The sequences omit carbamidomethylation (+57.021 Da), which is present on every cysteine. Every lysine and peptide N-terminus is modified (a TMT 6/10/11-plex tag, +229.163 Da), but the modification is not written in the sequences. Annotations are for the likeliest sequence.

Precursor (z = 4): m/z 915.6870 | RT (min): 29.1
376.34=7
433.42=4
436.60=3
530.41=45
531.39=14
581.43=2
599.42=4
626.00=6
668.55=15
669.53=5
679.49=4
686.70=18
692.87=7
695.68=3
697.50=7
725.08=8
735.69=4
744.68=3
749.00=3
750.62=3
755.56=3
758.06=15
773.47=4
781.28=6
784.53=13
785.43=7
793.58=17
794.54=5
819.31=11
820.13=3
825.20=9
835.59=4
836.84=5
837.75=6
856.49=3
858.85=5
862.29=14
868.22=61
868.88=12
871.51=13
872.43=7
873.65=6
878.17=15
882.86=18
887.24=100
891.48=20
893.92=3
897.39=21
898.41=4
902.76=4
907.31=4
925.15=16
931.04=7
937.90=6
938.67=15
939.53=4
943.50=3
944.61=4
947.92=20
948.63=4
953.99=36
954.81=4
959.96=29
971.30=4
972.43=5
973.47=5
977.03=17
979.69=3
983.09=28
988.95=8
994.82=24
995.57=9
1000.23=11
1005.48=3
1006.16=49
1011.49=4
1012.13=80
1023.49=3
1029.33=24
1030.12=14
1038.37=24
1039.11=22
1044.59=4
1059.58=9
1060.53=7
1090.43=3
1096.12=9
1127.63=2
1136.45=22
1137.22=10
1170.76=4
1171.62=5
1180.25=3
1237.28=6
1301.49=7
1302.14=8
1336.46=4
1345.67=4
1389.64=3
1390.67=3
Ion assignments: b24+++ 868.22, y3 530.41, b18++ or y17++ 994.82, b21++ 1136.45, parent-H3PO4++++ 891.48, b14++ or y13++ 793.58, b21+++ 758.06, y3 M+1 531.39, y6 or b16-H2O++ 871.51, y8 1059.58, b20+++ 725.08, y8 M+1 1060.53, y1 376.34, b17++ 937.90, y7 972.43, y6-H3PO4 773.47, b9 1011.49, y4-H3PO4 599.42, y2 433.42, y11 1389.64, y9-H3PO4 1090.43
Putative peptide: SPSPSSPAAVNHHSSSDISPVSNESTSSS[Phospho]PGK
Assignment confidence: 95%
Mods: phosphorylation on S29
Molecular formula: C143[13C]8H242N41[15N]2O60P
Calculated monoisotopic mass: 3658.7154 Da
Precursor mass error: +1.0 ppm
Explained intensity: 25%
Cleavages seen: 9 of 31
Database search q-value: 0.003

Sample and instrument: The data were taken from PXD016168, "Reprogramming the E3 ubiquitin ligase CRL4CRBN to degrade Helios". The sample material stems from Homo sapiens. The peptides result from digestion with trypsin. The instrument was Orbitrap Fusion Lumos, and the fragmentation method was CID. Fragment tolerance: 0.5 m/z.